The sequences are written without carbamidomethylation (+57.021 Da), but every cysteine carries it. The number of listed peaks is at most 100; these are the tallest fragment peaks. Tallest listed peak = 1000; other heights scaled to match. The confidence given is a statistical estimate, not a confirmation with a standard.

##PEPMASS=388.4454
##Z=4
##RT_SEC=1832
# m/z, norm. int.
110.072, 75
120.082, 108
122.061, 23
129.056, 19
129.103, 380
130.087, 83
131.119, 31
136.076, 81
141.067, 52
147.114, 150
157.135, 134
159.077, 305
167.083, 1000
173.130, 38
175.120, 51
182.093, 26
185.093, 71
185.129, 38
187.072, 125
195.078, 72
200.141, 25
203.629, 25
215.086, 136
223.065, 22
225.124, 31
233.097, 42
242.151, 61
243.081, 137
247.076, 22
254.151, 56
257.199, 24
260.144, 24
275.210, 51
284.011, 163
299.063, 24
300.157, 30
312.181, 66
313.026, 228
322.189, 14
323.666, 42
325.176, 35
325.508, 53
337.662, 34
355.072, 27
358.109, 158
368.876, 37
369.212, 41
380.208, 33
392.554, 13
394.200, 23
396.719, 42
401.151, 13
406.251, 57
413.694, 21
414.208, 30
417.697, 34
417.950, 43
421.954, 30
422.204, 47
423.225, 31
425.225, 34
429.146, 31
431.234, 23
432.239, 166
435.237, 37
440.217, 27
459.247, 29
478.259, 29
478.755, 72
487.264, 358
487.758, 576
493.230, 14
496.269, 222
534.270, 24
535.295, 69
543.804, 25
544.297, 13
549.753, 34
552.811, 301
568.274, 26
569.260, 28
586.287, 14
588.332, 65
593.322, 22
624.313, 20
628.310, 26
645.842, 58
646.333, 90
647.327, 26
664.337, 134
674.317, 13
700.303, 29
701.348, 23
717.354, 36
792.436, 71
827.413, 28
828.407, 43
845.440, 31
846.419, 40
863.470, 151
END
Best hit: EMDAIQAKEEMKK
How sure: 99%
PTMs: none; Molecular formula: C64H111N17O23S2; Calculated mass: 1549.7480 Da; Precursor mass error: +2.9 ppm; Matched intensity: 55%; Bonds covered: 11 of 12; Protein: Calreticulin-3 (CALR3, Q96L12); Organism: Homo sapiens; Order not fixed by the main ion series: E1-M2
Fragment matches:
y1-H2O	129.103
y1-NH3	130.087
y1	147.114
AI-CO internal	157.135
DA-CO internal	159.077
AI internal	185.129
DA internal	187.072
AK internal	200.141
y3^2+	203.629
a2	233.097
IQ internal	242.151
b2-H2O	243.081
MD internal	247.076
y2-H2O	257.199
MK internal	260.144
y2	275.210
DAI internal	300.157
y5-H2O^2+	323.666
b3-H2O	358.109
y9^3+	368.876
y9^3+ 13C	369.212
y10^3+	392.554
y6^2+	396.719
y3	406.251
b4-H2O	429.146
y7^2+	432.239
y8-H2O^2+	487.264
y8-NH3^2+	487.758
y8^2+	496.269
y4	535.295
y9-H2O^2+	543.804
y9-NH3^2+	544.297
y9^2+	552.811
y10^2+	588.332
y11^2+	645.842
y5-H2O	646.333
y5	664.337
y6	792.436
y7	863.470

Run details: The sample under study is from Homo sapiens. Enzyme: trypsin. Ions fragmented via HCD.